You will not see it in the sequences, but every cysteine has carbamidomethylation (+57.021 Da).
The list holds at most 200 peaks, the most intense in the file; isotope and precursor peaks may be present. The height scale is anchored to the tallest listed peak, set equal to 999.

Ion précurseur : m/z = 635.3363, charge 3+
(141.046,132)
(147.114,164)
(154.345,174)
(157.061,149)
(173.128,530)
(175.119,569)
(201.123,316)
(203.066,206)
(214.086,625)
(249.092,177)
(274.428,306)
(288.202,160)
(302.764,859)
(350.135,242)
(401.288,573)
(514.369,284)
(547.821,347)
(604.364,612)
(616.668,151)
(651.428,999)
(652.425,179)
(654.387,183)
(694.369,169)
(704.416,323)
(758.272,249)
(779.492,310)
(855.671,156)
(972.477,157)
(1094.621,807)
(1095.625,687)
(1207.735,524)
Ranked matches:
1. SDFM(ox)TVLSDLQHILIR	99%
PTMs: oxidation on M4
Formula: C84H138N22O26S
Calculated monoisotopic mass: 1902.9873 Da
Precursor error: -0.1 ppm
Share of listed intensity explained: 69%
Bond coverage: 11 of 15
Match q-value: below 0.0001
Protein: Terribly reduced optic lobes, isoform BD (trol, A0ACD4DAU3)
Protein positions: 2549-2564
Organism: Drosophila melanogaster
Measured neutral mass: 1902.987 Da
Residues the ladder does not order: S1-D2, T5-V6, S8-L10
Peaks accounted for: 173.13 internal TV-CO | 175.12 y_1 | 201.12 internal TV | 203.07 b_2 | 249.09 internal M(ox)T | 288.20 y_2 | 350.14 b_3 | 401.29 y_3 | 514.37 y_4 | 547.82 y_9²⁺ | 604.36 y_10²⁺ | 651.43 y_5 | 652.43 y_5 13C | 704.42 y_12²⁺ | 779.49 y_6 | 1094.62 y_9 | 1095.63 y_9 13C | 1207.74 y_10

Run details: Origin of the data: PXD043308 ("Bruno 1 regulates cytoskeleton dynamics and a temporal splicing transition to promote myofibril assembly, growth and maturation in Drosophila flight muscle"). The sample was prepared from Drosophila melanogaster. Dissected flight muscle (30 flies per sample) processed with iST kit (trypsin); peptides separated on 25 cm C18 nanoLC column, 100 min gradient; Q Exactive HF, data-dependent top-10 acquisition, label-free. Sample details: material: flight muscle. Protease for the digest: trypsin. The measurements used Q Exactive HF as the mass spectrometer and HCD for fragmentation.